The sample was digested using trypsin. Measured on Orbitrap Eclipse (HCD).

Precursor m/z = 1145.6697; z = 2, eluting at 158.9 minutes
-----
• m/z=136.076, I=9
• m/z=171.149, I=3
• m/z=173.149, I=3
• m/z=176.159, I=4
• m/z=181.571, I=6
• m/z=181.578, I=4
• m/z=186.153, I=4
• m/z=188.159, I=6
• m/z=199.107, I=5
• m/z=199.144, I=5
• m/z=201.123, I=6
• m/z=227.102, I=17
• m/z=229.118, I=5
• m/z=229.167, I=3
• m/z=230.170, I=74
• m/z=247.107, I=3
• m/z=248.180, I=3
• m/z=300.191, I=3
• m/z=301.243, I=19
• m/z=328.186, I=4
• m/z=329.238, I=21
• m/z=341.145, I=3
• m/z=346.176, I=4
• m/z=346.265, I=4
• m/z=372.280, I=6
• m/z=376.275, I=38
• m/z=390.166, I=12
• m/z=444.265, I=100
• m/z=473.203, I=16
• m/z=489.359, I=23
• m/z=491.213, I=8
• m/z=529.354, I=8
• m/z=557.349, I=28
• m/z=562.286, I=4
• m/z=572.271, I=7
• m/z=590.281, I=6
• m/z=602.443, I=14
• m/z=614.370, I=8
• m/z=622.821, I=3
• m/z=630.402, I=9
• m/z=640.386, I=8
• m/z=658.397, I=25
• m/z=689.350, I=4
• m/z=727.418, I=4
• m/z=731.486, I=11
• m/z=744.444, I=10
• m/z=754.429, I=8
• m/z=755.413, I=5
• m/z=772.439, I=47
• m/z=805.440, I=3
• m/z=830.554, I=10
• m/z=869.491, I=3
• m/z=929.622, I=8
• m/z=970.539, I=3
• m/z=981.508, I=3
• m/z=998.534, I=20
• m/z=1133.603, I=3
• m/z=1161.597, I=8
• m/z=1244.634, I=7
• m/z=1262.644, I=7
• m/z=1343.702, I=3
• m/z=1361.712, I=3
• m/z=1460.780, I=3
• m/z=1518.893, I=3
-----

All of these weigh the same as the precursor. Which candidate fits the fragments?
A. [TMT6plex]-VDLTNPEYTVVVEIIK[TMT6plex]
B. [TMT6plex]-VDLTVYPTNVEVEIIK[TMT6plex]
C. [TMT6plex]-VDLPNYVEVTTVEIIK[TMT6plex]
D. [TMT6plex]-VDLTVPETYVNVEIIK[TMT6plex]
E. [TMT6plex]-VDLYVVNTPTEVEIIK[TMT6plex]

A, which is [TMT6plex]-VDLTNPEYTVVVEIIK[TMT6plex]. Matches among the b and y ions: 18 for A, 10 for B, 9 for C, 10 for D and 9 for E.

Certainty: 99%
Explained peaks: 444.265 is b2, 230.170 is whole tag, 772.439 is b5, 376.275 is y1, 557.349 is b3, 658.397 is b4, 489.359 is y2, 329.238 is b1, 998.534 is b7, 301.243 is a1, 227.102 is PE internal, 602.443 is y3, 390.166 is PEY internal, 731.486 is y4, 744.444 is a5, 830.554 is y5, 136.076 is Imm-Y, 630.402 is a4, 929.622 is y6, 491.213 is PEYT internal, 529.354 is a3, 1161.597 is b8, 754.429 is b5-H2O, 640.386 is b4-H2O, 1262.644 is b9, 1244.634 is b9-H2O, 590.281 is PEYTV internal, 201.123 is TV internal, 229.118 is DL internal, 755.413 is b5-NH3, 199.107 is PE-CO internal, 199.144 is VV internal, 689.350 is PEYTVV internal, 328.186 is VVE internal, 970.539 is a7, 1361.712 is b10, 869.491 is b6, 1460.780 is b11, 341.145 is NPE internal, 1518.893 is y11, 300.191 is TVV internal, 1343.702 is b10-H2O, 1133.603 is a8, 981.508 is b7-NH3, 171.149 is VV-CO internal